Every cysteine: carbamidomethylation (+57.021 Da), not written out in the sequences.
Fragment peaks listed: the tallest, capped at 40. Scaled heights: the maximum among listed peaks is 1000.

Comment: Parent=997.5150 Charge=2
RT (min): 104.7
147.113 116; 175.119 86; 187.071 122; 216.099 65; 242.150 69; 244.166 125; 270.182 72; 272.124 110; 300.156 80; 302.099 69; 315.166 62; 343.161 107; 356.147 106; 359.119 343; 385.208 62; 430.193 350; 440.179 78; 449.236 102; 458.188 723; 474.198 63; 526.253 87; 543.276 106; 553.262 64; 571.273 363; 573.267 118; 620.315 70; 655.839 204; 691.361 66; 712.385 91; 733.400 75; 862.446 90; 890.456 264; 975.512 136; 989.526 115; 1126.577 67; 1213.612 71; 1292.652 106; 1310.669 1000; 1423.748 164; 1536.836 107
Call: DADGVIIPSHVAQLESGSAK
Probability: 99%
Modifications: none; Intensity explained: 84%; Cleavages seen: 13 of 19; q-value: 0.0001; From protein: Calponin-homology (CH) domain-containing protein (fln-2, D0VWL6); Protein's organism: Caenorhabditis elegans; Neutral mass: 1993.015 Da
Marked peaks: 147.113 = y1; 187.071 = b2; 216.099 = int. GSA; 242.150 = int. QL; 270.182 = int. GVI; 272.124 = int. DGV; 302.099 = b3; 343.161 = int. ADGV; 359.119 = b4; 385.208 = int. DGVI; 430.193 = a5; 440.179 = b5-H2O; 449.236 = y5; 458.188 = b5; 543.276 = a6; 553.262 = b6-H2O; 571.273 = b6; 620.315 = int. PSHVAQ; 655.839 = y13^2; 691.361 = y7; 712.385 = y14^2; 890.456 = y9; 989.526 = y10; 1126.577 = y11; 1213.612 = y12; 1292.652 = y13-H2O; 1310.669 = y13; 1423.748 = y14; 1536.836 = y15

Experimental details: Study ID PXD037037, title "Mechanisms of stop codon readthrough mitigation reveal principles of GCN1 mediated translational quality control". The study's record names Caenorhabditis elegans and Homo sapiens. Proteins were proteolysed with trypsin. Acquired on Q Exactive HF with HCD.